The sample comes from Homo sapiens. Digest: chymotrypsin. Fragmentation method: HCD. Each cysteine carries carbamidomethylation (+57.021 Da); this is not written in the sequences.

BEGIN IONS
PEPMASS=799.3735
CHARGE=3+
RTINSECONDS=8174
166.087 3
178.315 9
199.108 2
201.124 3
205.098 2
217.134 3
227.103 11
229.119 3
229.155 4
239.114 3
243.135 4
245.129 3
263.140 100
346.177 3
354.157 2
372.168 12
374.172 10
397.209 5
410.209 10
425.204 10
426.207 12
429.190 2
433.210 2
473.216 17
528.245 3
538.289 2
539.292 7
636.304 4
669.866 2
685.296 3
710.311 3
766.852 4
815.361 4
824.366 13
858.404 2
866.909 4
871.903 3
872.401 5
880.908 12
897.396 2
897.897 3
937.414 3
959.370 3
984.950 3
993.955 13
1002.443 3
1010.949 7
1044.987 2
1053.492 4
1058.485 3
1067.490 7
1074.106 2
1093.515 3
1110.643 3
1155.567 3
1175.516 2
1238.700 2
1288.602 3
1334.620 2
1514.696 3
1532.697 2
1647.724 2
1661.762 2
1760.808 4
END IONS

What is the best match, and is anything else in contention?
#1 AYHTPDCNKQGFIDLPEFPF (prob. 0.99)

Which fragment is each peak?
y1 166.087
internal-TP 199.108
internal-ID-CO 201.124
internal-GF 205.098
internal-PE 227.103
internal-ID 229.119
internal-HT 239.114
y2-H2O 245.129
y2 263.140
b3-H2O 354.157
b3 372.168
internal-PEF 374.172
y3 410.209
internal-GFID 433.210
b4 473.216
y5 636.304
b6 685.296
b12++ 710.311
b13++ 766.852
b14-H2O++ 815.361
b14++ 824.366
b15-H2O++ 871.903
b15-NH3++ 872.401
b15++ 880.908
b8 959.370
b17-H2O++ 984.950
b17++ 993.955
b18-H2O++ 1058.485
b18++ 1067.490
b13-H2O 1514.696
b13 1532.697
b14 1647.724
b15 1760.808

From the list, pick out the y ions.
y1, y2, y3 and y5.